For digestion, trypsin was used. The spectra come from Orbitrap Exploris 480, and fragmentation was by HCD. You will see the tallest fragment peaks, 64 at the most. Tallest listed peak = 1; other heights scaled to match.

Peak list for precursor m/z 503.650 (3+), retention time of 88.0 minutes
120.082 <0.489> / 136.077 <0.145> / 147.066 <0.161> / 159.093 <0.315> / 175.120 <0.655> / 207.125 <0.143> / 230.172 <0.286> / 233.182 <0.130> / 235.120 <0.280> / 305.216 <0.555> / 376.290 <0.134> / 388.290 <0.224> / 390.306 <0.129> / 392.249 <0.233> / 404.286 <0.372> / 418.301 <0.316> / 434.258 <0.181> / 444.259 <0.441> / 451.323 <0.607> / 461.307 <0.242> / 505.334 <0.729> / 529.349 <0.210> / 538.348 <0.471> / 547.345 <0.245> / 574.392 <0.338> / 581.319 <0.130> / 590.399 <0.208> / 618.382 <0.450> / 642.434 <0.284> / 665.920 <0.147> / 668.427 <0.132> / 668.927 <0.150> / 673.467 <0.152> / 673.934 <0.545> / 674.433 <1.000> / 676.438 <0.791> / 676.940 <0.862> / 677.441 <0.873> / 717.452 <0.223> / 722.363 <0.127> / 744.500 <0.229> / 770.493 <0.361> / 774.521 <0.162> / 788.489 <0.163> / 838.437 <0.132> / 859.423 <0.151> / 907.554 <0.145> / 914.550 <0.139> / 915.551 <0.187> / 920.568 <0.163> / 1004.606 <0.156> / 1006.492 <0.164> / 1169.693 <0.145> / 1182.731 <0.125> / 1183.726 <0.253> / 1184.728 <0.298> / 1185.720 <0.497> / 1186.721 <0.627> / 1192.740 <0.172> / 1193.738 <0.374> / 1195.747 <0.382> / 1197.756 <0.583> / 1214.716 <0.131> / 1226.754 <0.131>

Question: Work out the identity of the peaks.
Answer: y1 +R (175.120); y4 +LLQ (529.349); y5 +L (642.434); y6 +Q (770.493); y7 +H (907.554); y8 +P (1004.606); b1 +[TMTpro]-S (392.249); b2 +L (505.334); b5++ +PHQ (434.258); b7++ +LL (547.345); a3 (574.392); intact tag (305.216)

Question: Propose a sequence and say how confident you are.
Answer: [TMTpro]-SLPHQLLLQR, 99%
Probably co-isolated: [TMTpro]-VGIVAWHPTAR [z=3] - y4 (444.259); b2 (461.307); y5 (581.319); b5 (744.500); y7 (838.437)